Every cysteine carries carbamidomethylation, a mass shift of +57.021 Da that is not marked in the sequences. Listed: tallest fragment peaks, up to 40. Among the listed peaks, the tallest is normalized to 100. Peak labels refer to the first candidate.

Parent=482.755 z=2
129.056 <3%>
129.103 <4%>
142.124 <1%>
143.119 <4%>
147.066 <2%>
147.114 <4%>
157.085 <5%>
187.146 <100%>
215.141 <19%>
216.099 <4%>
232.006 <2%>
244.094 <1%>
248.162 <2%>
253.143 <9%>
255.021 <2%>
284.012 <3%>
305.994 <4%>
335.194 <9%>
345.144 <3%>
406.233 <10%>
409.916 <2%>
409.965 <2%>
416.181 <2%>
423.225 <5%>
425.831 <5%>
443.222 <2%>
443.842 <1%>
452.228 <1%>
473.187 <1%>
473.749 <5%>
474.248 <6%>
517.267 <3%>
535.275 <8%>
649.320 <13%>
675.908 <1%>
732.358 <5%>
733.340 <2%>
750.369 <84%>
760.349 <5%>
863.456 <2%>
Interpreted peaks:
* 147.114 = y1 +K
* 248.162 = y2 +T
* 335.194 = y3 +S
* 406.233 = y4 +A
* 535.275 = y5 +E
* 649.320 = y6 +N
* 750.369 = y7 +T
* 863.456 = y8 +L
* 215.141 = b2 +TL
* 129.103 = y1-H2O
* 517.267 = y5-H2O
* 732.358 = y7-H2O
* 733.340 = y7-NH3
* 423.225 = y8-H2O++
* 187.146 = a2
* 473.749 = p-H2O++
* 216.099 = int. TN
* 244.094 = int. NE
* 345.144 = int. TNE
* 416.181 = int. TNEA
* 474.248 = p-H2O++ isotope
Ranking: {"TLTNEASTK": "very high"}
PTMs: none; Formula: C39H69N11O17; Matched intensity: 84%; Bond coverage: 8 of 8; Protein: Beta-1,4-galactosyltransferase 4 (B4GALT4, O60513); Position in protein: 62-70; Taxon: Homo sapiens; Measured neutral mass: 963.495 Da

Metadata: The sample material stems from Homo sapiens. Cleavage enzyme: trypsin. Fragmentation was done with HCD.